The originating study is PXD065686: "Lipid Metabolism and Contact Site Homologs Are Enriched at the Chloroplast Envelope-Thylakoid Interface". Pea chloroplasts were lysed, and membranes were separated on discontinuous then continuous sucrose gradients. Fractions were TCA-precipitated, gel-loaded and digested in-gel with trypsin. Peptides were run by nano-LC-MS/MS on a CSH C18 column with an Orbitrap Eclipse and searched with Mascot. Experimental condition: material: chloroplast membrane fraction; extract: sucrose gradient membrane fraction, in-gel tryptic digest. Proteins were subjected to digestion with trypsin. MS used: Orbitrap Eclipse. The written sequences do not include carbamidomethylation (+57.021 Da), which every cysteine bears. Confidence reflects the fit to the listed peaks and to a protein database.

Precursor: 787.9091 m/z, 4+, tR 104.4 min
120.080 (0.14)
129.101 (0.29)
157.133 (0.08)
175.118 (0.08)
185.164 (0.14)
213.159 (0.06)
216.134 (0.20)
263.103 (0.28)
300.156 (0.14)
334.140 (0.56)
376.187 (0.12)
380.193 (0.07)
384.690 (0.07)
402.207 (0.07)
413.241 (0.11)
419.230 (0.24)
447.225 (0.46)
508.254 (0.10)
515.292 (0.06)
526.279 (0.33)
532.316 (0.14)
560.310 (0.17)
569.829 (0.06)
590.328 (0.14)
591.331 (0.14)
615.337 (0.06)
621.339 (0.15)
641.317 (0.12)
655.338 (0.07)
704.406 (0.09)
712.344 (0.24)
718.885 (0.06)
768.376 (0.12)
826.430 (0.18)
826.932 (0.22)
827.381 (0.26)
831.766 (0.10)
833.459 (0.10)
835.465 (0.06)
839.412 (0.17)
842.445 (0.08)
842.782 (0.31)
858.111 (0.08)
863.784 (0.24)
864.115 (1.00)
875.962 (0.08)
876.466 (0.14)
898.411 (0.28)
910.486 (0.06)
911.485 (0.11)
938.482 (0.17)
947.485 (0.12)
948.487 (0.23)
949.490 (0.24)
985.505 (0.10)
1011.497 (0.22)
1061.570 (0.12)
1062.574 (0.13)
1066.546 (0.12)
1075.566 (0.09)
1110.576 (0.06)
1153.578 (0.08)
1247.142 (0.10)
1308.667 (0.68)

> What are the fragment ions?
175.118	y1 +R
526.279	y4 +GFF
641.317	y5 +D
712.344	y6 +A
827.381	y7 +D
898.411	y8 +A
1011.497	y9 +L
1110.576	y10 +V
1308.667	y12 +PT
718.885	y13++ +K
826.430	y16++ +GAS
875.962	y17++ +V
911.485	y18++ +A
863.784	y26+++
263.103	b2 +FD
334.140	b3 +A
447.225	b4 +I
560.310	b5 +L
419.230	a4
532.316	a5
185.164	int VL-CO
213.159	int VL
216.134	int SK
300.156	int DAI
380.193	int PPGQ
413.241	int DAIL
508.254	int PPGQGA
120.080	F immonium
826.932	y16++ 13C
876.466	y17++ 13C

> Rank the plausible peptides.
FDAILPPGQGAIM(+15.99)AVGASKPTVLADADGFFR, 99%

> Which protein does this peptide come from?
Dihydrolipoamide acetyltransferase component of pyruvate dehydrogenase complex (KIW84_066128, A0A9D4WGX6, Pisum sativum), residues 412 to 442.